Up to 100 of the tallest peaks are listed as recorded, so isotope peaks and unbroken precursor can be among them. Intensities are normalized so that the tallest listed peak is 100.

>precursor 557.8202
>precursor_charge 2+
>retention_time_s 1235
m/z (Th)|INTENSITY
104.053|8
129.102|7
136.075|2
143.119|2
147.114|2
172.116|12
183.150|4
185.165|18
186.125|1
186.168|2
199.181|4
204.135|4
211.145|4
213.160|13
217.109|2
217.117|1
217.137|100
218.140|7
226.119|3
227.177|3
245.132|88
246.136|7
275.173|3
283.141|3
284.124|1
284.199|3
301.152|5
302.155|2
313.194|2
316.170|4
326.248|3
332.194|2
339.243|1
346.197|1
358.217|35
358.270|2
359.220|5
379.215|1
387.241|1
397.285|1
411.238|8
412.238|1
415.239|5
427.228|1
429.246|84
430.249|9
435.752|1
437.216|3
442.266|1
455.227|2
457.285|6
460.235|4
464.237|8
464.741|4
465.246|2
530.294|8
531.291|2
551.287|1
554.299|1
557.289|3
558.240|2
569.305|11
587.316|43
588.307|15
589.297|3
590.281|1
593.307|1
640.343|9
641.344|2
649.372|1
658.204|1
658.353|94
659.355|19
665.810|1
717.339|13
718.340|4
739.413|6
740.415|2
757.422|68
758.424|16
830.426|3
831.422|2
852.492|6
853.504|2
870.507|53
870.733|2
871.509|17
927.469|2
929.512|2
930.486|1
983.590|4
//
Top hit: MIIVAGTPGAGK
ID confidence: very high, 99%
Modified residues: none
Molecular formula: C49H87N13O14S
Calculated monoisotopic mass: 1113.6216 Da
Share of listed intensity explained: 84%
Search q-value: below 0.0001
Protein: ATP binding putative nickel incorporation protein (MMP0271, Q6M0J9)
Protein positions: 1-12
Organism: Methanococcus maripaludis
Observed mass: 1113.626 Da
Annotated peaks: 104.053 (imm(M)), 129.102 (y1-H2O), 147.114 (y1), 185.165 (IV-CO internal), 186.125 (y2-H2O), 186.168 (IV-CO internal iso1), 199.181 (II-CO internal), 204.135 (y2), 213.160 (IV internal), 217.137 (a2), 218.140 (a2 iso1), 226.119 (PGA internal), 227.177 (II internal), 245.132 (b2), 246.136 (b2 iso1), 275.173 (y3), 283.141 (PGAG internal), 284.199 (IVA internal), 332.194 (y4), 358.217 (b3), 359.220 (b3 iso1), 379.215 (y9++), 397.285 (IIVA internal), 429.246 (y5), 430.249 (y5 iso1), 435.752 (y10++), 457.285 (b4), 530.294 (y6), 569.305 (y7-H2O), 587.316 (y7), 640.343 (y8-H2O), 641.344 (y8-H2O iso1), 658.353 (y8), 659.355 (y8 iso1), 739.413 (y9-H2O), 740.415 (y9-H2O iso1), 757.422 (y9), 758.424 (y9 iso1), 852.492 (y10-H2O), 870.507 (y10), 871.509 (y10 iso1), 983.590 (y11)
Likely also present: ADPLEGAPMGR/2 at m/z 557.27, with 284.124 (b3), 460.235 (y4), 717.339 (y7), 830.426 (y8), 927.469 (y9)

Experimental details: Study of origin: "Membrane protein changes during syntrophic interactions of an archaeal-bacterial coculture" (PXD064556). Species listed for the study: Nitratidesulfovibrio vulgaris str. Hildenborough and Methanococcus maripaludis S2. Sample details: treatment: monoculture; material: whole cells; medium: CCMA medium, anaerobic, 37 °C; time: stationary phase. The proteins had been digested by trypsin. These are HCD spectra acquired on Orbitrap Exploris 480.